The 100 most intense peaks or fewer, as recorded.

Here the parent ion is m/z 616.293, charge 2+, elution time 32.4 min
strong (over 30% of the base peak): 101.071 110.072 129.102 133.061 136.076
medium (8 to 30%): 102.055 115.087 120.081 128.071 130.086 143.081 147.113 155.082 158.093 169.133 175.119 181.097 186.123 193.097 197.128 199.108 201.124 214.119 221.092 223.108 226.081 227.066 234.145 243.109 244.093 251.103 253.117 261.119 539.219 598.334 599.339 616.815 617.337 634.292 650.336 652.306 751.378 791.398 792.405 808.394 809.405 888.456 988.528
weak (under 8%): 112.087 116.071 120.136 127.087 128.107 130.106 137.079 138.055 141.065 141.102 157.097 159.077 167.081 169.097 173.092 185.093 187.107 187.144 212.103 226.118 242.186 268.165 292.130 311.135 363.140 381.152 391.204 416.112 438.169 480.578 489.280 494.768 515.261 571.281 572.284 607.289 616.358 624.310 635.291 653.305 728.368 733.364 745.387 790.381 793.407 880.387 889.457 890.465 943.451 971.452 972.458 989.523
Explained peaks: y1 +N = 133.061 | y2 +Q = 261.119 | b2 +NE = 244.093 | b3 +H = 381.152 | b4 +G = 438.169 | b5 +T = 539.219 | b6 +I = 652.306 | b7 +V = 751.378 | b8 +G = 808.394 | b9 +Y = 971.452 | y2-H2O = 243.109 | b2-H2O = 226.081 | b2-NH3 = 227.066 | b3-H2O = 363.140 | b6-H2O = 634.292 | b7-H2O = 733.364 | b8-H2O = 790.381 | a6 = 624.310 | precursor-H2O²⁺ = 607.289 | immonium Q = 101.071 | immonium E = 102.055 | immonium H = 110.072 | immonium Y = 136.076 | immonium Y+i = 137.079 | b6-H2O+i = 635.291 | b6+i = 653.305 | b9+i = 972.458
Assignment: NEHGTIVGYQN (strong, 90%)
Monoisotopic mass: 1230.5629 Da | Bond coverage: 9 of 10 | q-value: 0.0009 | Observed mass: 1230.571 Da | Termini: one end was not made by the enzyme | Order not shown by the fragments: N1-E2

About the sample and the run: The sample originates from Drosophila melanogaster. The digestion used trypsin. These are HCD spectra acquired on Q Exactive.